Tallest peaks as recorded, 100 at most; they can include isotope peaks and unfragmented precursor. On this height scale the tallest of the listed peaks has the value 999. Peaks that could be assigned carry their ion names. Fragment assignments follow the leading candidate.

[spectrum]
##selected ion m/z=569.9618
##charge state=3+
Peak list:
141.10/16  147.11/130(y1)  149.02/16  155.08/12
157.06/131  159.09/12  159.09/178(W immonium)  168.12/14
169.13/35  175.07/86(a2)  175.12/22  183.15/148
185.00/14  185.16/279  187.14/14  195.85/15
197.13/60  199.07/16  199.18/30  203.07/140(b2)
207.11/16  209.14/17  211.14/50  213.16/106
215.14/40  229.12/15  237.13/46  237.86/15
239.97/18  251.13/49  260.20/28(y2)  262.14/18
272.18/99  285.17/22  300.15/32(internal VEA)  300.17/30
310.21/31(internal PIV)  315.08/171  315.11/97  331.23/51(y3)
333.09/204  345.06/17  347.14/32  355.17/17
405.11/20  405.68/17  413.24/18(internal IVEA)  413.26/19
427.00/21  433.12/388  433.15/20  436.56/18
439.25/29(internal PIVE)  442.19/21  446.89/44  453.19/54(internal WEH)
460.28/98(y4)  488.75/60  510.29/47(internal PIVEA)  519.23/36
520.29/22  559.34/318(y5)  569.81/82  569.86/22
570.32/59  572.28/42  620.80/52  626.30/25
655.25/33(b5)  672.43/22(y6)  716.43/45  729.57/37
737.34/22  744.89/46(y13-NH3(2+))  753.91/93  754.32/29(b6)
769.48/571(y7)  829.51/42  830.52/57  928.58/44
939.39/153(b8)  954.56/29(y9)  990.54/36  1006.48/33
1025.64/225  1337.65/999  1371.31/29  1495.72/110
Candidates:
1. SDWEHVGQPIVEALK [high, 99%]
PTMs: none
Molecular formula: C77H118N20O24
Precursor mass error: +0.5 ppm
Explained intensity: 31%
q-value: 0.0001
Source protein: Gem (Nuclear organelle) associated protein 4 (Gemin4, Q6P6L6)
Neutral mass: 1706.864 Da
Order not shown by the fragments: S1-D2, W3-H5, G7-Q8

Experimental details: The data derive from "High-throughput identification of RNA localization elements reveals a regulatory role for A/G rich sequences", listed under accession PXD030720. The sample comes from Mus musculus. Proteolysis: trypsin. The peptides were measured on Q Exactive HF. Processing: isotope clusters collapsed and converted to charge 1; other peaks left as measured.